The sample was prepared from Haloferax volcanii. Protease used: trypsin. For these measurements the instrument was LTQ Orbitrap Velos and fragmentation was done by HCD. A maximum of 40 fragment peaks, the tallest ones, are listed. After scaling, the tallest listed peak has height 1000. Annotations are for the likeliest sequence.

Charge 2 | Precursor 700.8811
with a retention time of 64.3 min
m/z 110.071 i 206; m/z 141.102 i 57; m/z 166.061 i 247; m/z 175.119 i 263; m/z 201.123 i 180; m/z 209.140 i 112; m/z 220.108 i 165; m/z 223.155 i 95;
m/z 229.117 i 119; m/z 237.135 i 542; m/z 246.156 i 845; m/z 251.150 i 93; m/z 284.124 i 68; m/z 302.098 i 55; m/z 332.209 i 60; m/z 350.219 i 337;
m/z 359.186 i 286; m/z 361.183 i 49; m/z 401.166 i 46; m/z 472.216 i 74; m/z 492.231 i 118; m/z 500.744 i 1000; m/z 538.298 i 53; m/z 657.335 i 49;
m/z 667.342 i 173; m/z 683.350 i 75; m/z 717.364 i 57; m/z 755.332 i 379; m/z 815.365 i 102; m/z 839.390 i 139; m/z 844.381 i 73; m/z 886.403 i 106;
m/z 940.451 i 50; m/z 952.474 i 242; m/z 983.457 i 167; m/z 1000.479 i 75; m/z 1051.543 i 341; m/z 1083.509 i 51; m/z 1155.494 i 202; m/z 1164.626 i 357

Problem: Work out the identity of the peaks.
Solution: 175.119 = y(1) +R, 538.298 = y(4) +YTV, 667.342 = y(5) +E, 839.390 = y(7) +GD, 952.474 = y(8) +L, 1051.543 = y(9) +V, 1164.626 = y(10) +L, 237.135 = b(2) +VH, 350.219 = b(3) +L, 332.209 = b(3)-18, 209.140 = a(2), 302.098 = int. GDE, 110.071 = imm(H)

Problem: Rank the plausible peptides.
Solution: VHLVLGDEYTVR
Estimated probability: 0.99

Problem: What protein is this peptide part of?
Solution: tRNA (pseudouridine(54)-N(1))-methyltransferase (trmY, D4GTL8), residues 52 to 63.

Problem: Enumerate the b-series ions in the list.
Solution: b2 and b3.

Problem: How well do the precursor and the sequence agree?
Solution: Calculated m/z 700.8803 implies an error of +1.2 ppm.